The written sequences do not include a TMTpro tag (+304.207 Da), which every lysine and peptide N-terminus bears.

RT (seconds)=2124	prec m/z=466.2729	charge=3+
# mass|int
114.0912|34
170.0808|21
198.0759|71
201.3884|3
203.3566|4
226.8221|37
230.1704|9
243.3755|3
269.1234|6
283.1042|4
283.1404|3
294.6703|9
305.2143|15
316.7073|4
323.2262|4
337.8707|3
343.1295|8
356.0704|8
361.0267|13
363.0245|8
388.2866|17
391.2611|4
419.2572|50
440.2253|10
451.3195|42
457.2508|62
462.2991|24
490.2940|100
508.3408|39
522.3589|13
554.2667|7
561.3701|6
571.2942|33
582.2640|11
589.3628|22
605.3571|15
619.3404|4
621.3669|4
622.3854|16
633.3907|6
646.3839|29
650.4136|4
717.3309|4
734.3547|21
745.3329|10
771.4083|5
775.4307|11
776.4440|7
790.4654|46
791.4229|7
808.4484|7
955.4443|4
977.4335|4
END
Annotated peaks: 451.3195 [y1] | 508.3408 [y2] | 622.3854 [y3] | 808.4484 [y5] | 419.2572 [b1] | 490.2940 [b2] | 589.3628 [b3] | 646.3839 [b4] | 775.4307 [b5] | 605.3571 [y3-NH3] | 791.4229 [y5-NH3] | 391.2611 [a1] | 462.2991 [a2] | 561.3701 [a3] | 305.2143 [intact tag]
Best hit: NAVGENGK
Chance of being right: 99%
PTMs: only the fixed ones
Theoretical neutral mass: 1395.7967 Da
Mass error: +0.1 ppm
Cleavages seen: 7 of 7
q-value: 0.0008

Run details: enzyme=trypsin. Measurements were performed with Orbitrap Fusion Lumos as the instrument.